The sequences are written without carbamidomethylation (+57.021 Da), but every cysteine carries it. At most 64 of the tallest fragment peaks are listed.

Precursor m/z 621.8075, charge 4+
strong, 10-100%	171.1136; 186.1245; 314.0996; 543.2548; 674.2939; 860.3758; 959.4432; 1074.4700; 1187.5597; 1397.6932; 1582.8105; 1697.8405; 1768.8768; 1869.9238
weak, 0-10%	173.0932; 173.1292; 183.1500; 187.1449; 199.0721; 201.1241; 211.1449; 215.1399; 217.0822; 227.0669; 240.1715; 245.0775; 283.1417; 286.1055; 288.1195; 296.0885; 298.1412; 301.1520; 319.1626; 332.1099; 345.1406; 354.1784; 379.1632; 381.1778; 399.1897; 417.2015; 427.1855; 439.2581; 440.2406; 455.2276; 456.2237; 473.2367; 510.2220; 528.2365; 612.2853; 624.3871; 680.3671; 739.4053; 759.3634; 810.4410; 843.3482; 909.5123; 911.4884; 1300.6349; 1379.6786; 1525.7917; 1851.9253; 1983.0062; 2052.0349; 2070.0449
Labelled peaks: 319.1626 -> y3; 456.2237 -> y4; 543.2548 -> y5; 674.2939 -> y6; 860.3758 -> y7; 1074.4700 -> y9; 1187.5597 -> y10; 1300.6349 -> y11; 1397.6932 -> y12; 1582.8105 -> y14; 1697.8405 -> y15; 1768.8768 -> y16; 1869.9238 -> y17; 1983.0062 -> y18; 2070.0449 -> y19; 171.1136 -> b2; 959.4432 -> b10; 1525.7917 -> b15; 301.1520 -> y3-H2O; 843.3482 -> y7-NH3; 1379.6786 -> y12-H2O; 1851.9253 -> y17-H2O; 2052.0349 -> y19-H2O; 173.0932 -> internal-TA; 173.1292 -> internal-SL-CO; 183.1500 -> internal-PL-CO; 186.1245 -> internal-GK; 187.1449 -> internal-LT-CO; 201.1241 -> internal-SL; 211.1449 -> internal-PL; 215.1399 -> internal-LT; 217.0822 -> internal-ED-CO; 227.0669 -> internal-ED-H2O; 245.0775 -> internal-ED; 288.1195 -> internal-TAD; 314.0996 -> internal-EDS-H2O; 332.1099 -> internal-EDS; 345.1406 -> internal-TADG; 417.2015 -> internal-DSLT; 439.2581 -> internal-PLLD
Best candidate: GIEDSLTADGKPLLDVWMSHGDK
ID confidence: very strong
Chemical formula: C108H170N28O37S
Calculated mass: 2483.2002 Da
Mass error: +0.3 ppm
Share of listed intensity explained: 81%
Cleavages seen: 18 of 22
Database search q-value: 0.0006
Precursor neutral mass: 2483.201 Da

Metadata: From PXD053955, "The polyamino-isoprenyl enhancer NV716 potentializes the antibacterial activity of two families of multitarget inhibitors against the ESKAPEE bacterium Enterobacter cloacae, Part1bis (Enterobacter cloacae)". The biological material was derived from Enterobacter cloacae. Recorded for this sample: strain: ATCC 23355; material: cell lysate; extract: streptavidin enrichment of click-labelled proteins. Cleavage enzyme: trypsin. The instrument was Q Exactive Plus. Fragment m/z values are singly charged equivalents where a charge could be assigned, and as recorded otherwise.